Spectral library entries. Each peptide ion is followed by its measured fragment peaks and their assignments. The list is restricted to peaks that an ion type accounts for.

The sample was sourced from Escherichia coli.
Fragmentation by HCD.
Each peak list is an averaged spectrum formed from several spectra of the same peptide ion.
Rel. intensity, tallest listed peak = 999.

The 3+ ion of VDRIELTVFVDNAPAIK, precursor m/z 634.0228
102.055 59 immonium E
120.081 999 immonium F
129.102 128 y1-18
130.086 79 y1-17
147.113 166 y1
157.133 64 internal-AI-28
173.129 70 internal-TV-28
185.129 52 internal-AI
197.128 50 internal-LT-18
201.124 78 internal-TV
215.139 54 internal-LT
260.197 81 y2
282.181 79 internal-PAI
405.229 111 b7-18^2
414.235 69 b7^2
428.287 460 y4
499.325 98 y5
711.369 62 y7-17
726.415 114 b6
728.393 675 y7
809.451 312 b7-18
827.462 721 b7
898.536 168 a8
926.530 568 b8
974.529 293 y9
Certainty: secure, 99%

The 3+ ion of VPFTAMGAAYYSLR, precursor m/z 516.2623
120.081 508 immonium F
136.076 999 immonium Y
158.093 87 y1-17
173.129 96 internal-SL-28
175.119 461 y1
197.129 67 b2
201.124 121 internal-SL
217.135 69 internal-PF-28
245.129 69 internal-PF
251.103 69 internal-YS
271.177 72 y2-17
288.203 83 y2
328.166 97 internal-PFT-18
346.177 106 internal-PFT
375.236 390 y3
417.208 95 internal-PFTA
538.300 748 y4
701.363 402 y5
704.346 93 b7
772.400 180 y6
775.378 77 b8
Certainty: secure, 99%

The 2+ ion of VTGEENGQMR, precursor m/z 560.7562
101.071 43 immonium Q
102.055 99 immonium E
112.087 51 immonium R-17
141.066 42 internal-TG-18
158.092 92 y1-17
159.077 216 internal-TG
173.128 627 a2
175.119 531 y1
183.113 86 b2-18
187.071 144 internal-GE
201.123 371 b2
240.134 122 b3-18
288.118 66 internal-TGE
306.159 100 y2
491.240 202 y4
511.222 59 y9^2
605.283 349 y5
717.302 55 y6-17
734.324 415 y6
863.367 151 y7
903.365 54 y8-17
920.388 999 y8
1021.435 284 y9
Certainty: secure, 99%

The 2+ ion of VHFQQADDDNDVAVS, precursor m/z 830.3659
205.119 286 y2
237.135 320 b2
286.140 193 internal-DVA
384.202 229 b3
512.263 359 b4
612.333 150 a5
634.255 239 b11-18^2
634.751 464 b11-17^2
640.320 499 b5
643.258 999 b11^2
711.360 463 b6
826.392 324 b7
941.405 250 b8
1056.445 171 b9
1285.507 887 b11
1384.567 195 b12
1455.606 227 b13
Certainty: secure, 99%

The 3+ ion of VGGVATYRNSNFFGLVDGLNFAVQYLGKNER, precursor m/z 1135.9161
334.178 690 internal-YLG
418.205 247 y3
603.322 757 y5
662.854 160 y11^2
716.408 440 y6
719.877 215 y12^2
727.347 176 b14-17^2
735.861 309 b14^2
792.401 211 b15^2
804.928 397 y14^2
879.468 719 y7
1007.528 999 y8
1106.594 873 y9
1115.062 187 b21^2
1119.559 239 b11
1177.635 941 y10
1266.627 367 b12
1324.704 564 y11
1413.697 384 b13
1438.746 824 y12
1470.719 303 b14
1583.800 396 b15
1608.853 355 y14
1682.873 322 b16
1723.881 677 y15
1797.895 457 b17
1822.946 231 y16
1968.001 182 b19
Certainty: secure, 99%